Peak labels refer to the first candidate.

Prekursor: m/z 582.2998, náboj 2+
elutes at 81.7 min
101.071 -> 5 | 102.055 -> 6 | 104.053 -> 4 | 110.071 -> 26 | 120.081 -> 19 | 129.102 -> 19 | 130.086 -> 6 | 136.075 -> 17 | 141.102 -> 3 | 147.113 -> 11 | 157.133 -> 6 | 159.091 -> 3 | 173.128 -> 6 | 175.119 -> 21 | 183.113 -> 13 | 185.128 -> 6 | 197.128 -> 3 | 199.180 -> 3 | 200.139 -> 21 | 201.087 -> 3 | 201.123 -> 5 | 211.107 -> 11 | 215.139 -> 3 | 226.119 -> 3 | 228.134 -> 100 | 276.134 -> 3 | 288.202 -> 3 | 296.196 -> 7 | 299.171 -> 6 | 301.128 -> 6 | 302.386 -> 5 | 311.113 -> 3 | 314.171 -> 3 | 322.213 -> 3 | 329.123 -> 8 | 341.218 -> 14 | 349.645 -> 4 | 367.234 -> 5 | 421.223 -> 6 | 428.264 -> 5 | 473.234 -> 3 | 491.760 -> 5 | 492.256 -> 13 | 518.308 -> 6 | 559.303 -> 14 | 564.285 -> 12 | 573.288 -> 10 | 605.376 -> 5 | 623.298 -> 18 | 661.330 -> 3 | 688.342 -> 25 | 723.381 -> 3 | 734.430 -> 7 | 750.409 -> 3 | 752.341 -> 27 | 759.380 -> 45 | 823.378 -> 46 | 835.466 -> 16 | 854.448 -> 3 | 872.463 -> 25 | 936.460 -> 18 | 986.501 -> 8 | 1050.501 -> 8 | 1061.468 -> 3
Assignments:
102.06: immonium E
104.05: immonium M
157.13: internal IA-CO
175.12: y1
185.13: internal IA
200.14: a2
201.09: internal AE
211.11: b2-NH3
228.13: b2
299.17: internal NIA
314.17: internal IAE
341.22: b3
421.22: y3
428.26: y4-CH4SO
492.26: y4
559.30: y5-CH4SO
573.29: parent-H2O^2
623.30: y5
688.34: y6-CH4SO
752.34: y6
759.38: y7-CH4SO
823.38: y7
872.46: y8-CH4SO
936.46: y8
986.50: y9-CH4SO
1050.50: y9
Top candidate: INIAEMAVM(+15.99)R [good, 95%]
Modifications: oxidation on M9
Chemical formula: C48H86N14O15S2
Precursor error: +1.0 ppm
Intensity explained: 65%
Bond coverage: 8 of 9
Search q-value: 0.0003
Residues the ladder does not order: V8-M9

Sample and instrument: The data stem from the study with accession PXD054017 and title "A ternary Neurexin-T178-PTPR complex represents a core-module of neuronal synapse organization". Species listed for the study: Mus musculus and Rattus norvegicus. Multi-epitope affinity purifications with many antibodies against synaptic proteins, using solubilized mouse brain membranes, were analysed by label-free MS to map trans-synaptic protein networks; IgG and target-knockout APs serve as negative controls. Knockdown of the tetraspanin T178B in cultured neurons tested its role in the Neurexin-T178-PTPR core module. Conditions of this sample: material: brain membrane fraction; treatment: none (input membranes); method: Q Exactive HF-X, HCD top25. The sample was digested using trypsin. Precursors were fragmented using HCD.